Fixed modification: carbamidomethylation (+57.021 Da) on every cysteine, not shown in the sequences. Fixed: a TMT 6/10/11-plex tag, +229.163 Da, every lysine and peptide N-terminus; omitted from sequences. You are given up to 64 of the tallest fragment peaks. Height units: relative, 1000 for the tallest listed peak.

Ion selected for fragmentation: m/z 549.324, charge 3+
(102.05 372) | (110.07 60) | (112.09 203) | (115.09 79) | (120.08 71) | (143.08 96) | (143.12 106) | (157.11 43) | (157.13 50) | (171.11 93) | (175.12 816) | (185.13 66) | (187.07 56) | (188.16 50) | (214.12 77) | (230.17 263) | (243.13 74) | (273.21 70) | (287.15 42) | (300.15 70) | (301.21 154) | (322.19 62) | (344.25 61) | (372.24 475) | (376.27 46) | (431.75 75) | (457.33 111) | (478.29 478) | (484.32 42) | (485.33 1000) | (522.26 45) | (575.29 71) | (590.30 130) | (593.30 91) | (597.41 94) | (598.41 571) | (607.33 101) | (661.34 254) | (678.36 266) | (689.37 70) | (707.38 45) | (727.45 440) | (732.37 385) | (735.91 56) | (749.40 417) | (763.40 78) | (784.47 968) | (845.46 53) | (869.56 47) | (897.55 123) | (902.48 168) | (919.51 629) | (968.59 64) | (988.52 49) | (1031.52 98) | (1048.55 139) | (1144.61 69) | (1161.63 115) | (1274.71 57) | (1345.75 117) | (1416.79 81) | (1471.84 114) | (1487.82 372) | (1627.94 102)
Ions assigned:
mz,ion
102.05,imm E
112.09,imm R-NH3
115.09,int(AA-CO)
120.08,imm F
143.08,int(AA)
143.12,int(GL-CO)
157.11,y1-H2O
157.13,int(AI-CO)
171.11,int(GL)
175.12,y1
185.13,int(AI)
187.07,int(EG)
230.17,intact tag
243.13,int(LE)
273.21,a1
300.15,int(LEG)
301.21,b1
344.25,a2
372.24,b2
431.75,y7 2+
457.33,a3
478.29,y3
485.33,b3
590.30,y4-NH3
598.41,b4
607.33,y4
661.34,y5-NH3
678.36,y5
727.45,b5
732.37,y6-NH3
749.40,y6
784.47,b6
845.46,y7-NH3
869.56,a7
897.55,b7
902.48,y8-NH3
919.51,y8
968.59,b8
1031.52,y9-NH3
1048.55,y9
1144.61,y10-NH3
1161.63,y10
1274.71,y11
1345.75,y12
1471.84,b12
Proposed peptide: AAILEGLAAEFRR
Match probability: 99%
Modifications: only the fixed ones; Calculated monoisotopic mass: 1644.9514 Da; Explained intensity: 87%; Cleavages seen: 11 of 12; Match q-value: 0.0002; Protein: Uncharacterized protein (NEMVEDRAFT_v1g233305, A7SK16); Protein positions: 209-221; Taxon: Nematostella vectensis; Residues the ladder does not order: F11-R12

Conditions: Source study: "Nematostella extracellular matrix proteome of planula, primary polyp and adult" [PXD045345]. Species: Nematostella vectensis. Experimental condition: material: decellularized mesoglea (extracellular matrix). Proteolysis was carried out with trypsin. The instrument used was Q Exactive.